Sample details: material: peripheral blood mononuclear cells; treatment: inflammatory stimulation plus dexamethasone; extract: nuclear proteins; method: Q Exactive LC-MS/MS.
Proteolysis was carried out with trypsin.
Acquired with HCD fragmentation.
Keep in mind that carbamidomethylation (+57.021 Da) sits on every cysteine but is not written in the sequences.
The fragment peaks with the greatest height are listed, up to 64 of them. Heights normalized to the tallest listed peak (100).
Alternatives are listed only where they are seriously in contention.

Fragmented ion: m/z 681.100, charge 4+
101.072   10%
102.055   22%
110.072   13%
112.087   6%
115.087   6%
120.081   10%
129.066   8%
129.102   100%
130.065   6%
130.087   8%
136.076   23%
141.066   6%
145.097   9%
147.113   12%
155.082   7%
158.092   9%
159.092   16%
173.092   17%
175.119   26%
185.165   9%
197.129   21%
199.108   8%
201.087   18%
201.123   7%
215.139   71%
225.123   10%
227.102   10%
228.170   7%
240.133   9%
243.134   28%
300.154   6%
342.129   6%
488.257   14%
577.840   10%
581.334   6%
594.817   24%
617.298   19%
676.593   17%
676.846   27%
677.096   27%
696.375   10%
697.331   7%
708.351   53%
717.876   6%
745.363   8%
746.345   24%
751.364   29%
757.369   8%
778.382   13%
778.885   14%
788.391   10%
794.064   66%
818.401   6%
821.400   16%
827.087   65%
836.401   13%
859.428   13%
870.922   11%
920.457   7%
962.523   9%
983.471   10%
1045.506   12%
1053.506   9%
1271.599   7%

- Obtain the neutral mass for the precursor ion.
  Neutral mass = 4 × (m/z − 1.00728) = 2720.371 Da.

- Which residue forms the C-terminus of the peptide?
  Arginine (R)

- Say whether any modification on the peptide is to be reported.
  The answer is no.

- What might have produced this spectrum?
  ELVKEPARAGDRQPEWLEEQQGR
How sure: confident
Alternatives: none found

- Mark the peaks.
  101.072 imm(Q) | 102.055 a1 | 112.087 imm(R-NH3) | 129.066 int(AG) | 158.092 y1-NH3 | 159.092 imm(W) | 175.119 y1 | 199.108 int(EP-CO) | 215.139 a2 | 225.123 b2-H2O | 227.102 int(EP) | 228.170 int(VK) | 243.134 b2 | 488.257 y4 | 581.334 b5-H2O | 617.298 y5 | 676.593 p-H2O⁴⁺ | 676.846 p-NH3⁴⁺ | 677.096 p-NH3⁴⁺ 13C | 708.351 y18³⁺ | 746.345 y6 | 751.364 y19³⁺ | 778.382 y12²⁺ | 778.885 y12²⁺ 13C | 794.064 y20³⁺ | 827.087 y21³⁺ | 859.428 y7 | 1045.506 y8 | 1053.506 y18-NH3²⁺ | 1271.599 y10

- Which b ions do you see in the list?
  b2.

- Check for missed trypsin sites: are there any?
  3 missed, following K4, R8 and R12.